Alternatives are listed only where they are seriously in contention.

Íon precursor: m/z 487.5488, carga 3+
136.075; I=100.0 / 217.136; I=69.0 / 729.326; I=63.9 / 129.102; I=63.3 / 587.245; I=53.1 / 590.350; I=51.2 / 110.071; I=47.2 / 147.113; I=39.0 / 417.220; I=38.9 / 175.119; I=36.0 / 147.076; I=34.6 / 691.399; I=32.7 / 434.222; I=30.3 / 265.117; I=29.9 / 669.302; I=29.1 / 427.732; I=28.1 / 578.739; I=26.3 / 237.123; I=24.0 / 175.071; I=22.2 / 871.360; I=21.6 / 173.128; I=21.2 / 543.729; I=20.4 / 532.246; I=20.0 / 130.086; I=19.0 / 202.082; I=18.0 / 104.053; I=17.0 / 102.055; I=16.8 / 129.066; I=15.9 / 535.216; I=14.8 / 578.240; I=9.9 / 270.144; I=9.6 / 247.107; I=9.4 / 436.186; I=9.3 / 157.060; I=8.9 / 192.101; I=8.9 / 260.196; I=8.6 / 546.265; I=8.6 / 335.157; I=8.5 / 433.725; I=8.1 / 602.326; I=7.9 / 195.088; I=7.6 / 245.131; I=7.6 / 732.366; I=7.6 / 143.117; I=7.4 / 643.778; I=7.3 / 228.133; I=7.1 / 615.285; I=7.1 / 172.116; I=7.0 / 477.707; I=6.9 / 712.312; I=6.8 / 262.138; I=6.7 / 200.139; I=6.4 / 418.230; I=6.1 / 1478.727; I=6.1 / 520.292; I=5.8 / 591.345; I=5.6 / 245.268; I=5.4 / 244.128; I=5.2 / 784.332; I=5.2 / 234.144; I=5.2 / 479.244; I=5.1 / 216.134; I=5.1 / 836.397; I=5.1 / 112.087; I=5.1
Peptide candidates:
  SSISNTSDHDGANR: 99%
Modified residues: none; Monoisotopic mass: 1459.6288 Da; Precursor mass error: -2.9 ppm; Protein's organism: Saccharomyces cerevisiae; Neutral mass: 1459.625 Da; Order taken from the database: N5-T6, G11-N13
Assigned peaks:
110.071 immonium H
112.087 immonium R-NH3
147.076 a_2
157.060 b_2-H2O
175.071 b_2
175.119 y_1
270.144 b_3-H2O
335.157 y_6²⁺
417.220 y_4
436.186 y_8²⁺
477.707 y_9-H2O²⁺
532.246 y_5
535.216 y_10-NH3²⁺
543.729 y_10²⁺
578.739 y_11-NH3²⁺
587.245 y_11²⁺
669.302 y_6
784.332 y_7
871.360 y_8

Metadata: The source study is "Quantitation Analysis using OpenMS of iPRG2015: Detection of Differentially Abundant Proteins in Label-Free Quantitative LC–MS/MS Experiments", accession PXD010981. Sample: Saccharomyces cerevisiae. Yeast tryptic digest (200 ng) spiked with six protein digests; reduced, iodoacetamide-alkylated, trypsin digested; 110 min C18 nanoLC gradient on Easy-nLC 1000; Q Exactive DDA top-10 HCD, profile mode. The peptides come from proteins digested with trypsin. The instrument in this experiment was Q Exactive; ions were fragmented by HCD.